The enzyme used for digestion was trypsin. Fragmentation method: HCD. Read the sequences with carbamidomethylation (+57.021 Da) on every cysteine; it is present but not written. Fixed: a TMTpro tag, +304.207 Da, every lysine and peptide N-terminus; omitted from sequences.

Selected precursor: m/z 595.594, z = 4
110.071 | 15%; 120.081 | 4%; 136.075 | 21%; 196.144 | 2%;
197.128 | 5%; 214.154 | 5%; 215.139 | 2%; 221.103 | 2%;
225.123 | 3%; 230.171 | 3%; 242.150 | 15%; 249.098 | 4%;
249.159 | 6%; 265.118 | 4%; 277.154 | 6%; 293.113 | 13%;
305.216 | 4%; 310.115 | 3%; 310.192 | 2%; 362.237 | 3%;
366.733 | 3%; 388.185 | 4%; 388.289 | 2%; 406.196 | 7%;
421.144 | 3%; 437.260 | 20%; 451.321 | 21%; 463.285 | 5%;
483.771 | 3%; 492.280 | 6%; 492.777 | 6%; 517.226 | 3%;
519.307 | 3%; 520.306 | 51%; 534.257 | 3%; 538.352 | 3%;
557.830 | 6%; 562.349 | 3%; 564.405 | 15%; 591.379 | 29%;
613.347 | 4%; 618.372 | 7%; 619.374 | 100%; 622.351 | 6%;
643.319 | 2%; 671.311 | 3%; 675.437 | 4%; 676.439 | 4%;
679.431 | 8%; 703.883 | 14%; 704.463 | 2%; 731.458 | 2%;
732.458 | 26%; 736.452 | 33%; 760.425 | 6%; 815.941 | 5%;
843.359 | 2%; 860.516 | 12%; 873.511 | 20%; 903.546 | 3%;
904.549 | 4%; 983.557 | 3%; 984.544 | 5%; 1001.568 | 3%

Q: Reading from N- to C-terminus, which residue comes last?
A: Lysine, symbol K.

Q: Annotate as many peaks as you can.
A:
110.071	imm H
136.075	imm Y
214.154	internal IQ-CO
242.150	internal IQ
249.159	internal LY-CO
265.118	internal YE-CO
277.154	internal LY
293.113	internal YE
305.216	tag ion
310.115	internal HGD
362.237	b1
388.185	internal LYE-H2O
406.196	internal LYE
437.260	y5++
451.321	y1
463.285	b2
492.280	y6-H2O++
492.777	y6-NH3++
520.306	b3
534.257	internal QLYE
557.830	y7++
564.405	y2
591.379	a4
613.347	y8-H2O++
619.374	b4
622.351	y8++
679.431	y3
703.883	y9++
704.463	a5
732.458	b5
736.452	y4
760.425	y10++
815.941	y11-NH3++
860.516	b6
873.511	y5
983.557	y6-H2O
984.544	y6-NH3
1001.568	y6

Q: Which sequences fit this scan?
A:
- GTGVIQLYEIQHGDLK: 99%

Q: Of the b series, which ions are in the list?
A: b1, b2, b3, b4, b5 and b6.

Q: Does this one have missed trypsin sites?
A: Missed sites: 0.

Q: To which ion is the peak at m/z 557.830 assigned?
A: m/z 557.830 is due to y7++, that is, the last 7 residues (IQHGDLK), charge 2+.